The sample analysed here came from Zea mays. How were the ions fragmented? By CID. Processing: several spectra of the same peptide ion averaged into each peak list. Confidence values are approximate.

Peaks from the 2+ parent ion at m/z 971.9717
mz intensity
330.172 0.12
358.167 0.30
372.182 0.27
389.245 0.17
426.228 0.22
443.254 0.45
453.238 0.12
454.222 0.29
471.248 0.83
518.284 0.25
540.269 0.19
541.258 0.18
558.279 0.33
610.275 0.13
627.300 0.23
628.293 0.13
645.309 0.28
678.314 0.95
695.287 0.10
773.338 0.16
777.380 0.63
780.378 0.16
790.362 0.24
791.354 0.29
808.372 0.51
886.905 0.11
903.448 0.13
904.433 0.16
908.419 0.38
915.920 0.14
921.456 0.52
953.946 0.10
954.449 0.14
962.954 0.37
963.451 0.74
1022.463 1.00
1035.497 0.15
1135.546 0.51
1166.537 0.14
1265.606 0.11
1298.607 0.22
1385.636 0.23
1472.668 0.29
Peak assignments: y3+ (389.245), y4+ (518.284), y5+ (678.314), y6+ (777.380), y7+ (908.419), y8+ (1022.463), y9+ (1135.546), y10+ (1298.607), y11+ (1385.636), y12+ (1472.668), y15++ (886.905), b4+ (372.182), b5+ (471.248), b6+ (558.279), b7+ (645.309), b8+ (808.372), b9+ (921.456), b10+ (1035.497), b11+ (1166.537), b12+ (1265.606), b5-H2O+ (453.238), b5-NH3+ (454.222), b6-H2O+ (540.269), b6-NH3+ (541.258), b7-H2O+ (627.300), b8-H2O+ (790.362), b8-NH3+ (791.354), b9-H2O+ (903.448), b9-NH3+ (904.433), a5+ (443.254), a8+ (780.378), precursor-H2O++ (962.954), precursor-NH3++ (963.451), internal GSNV (358.167), b7-H2O+ isotope (628.293)
Sequence: IGSNVSSYINMVC[Carbamidomethyl]ETLR
Estimated confidence: secure, 99%
PTMs: carbamidomethylation on C13
Intensity explained: 91%
Order taken from the database: I1-G2, S3-N4, T15-R17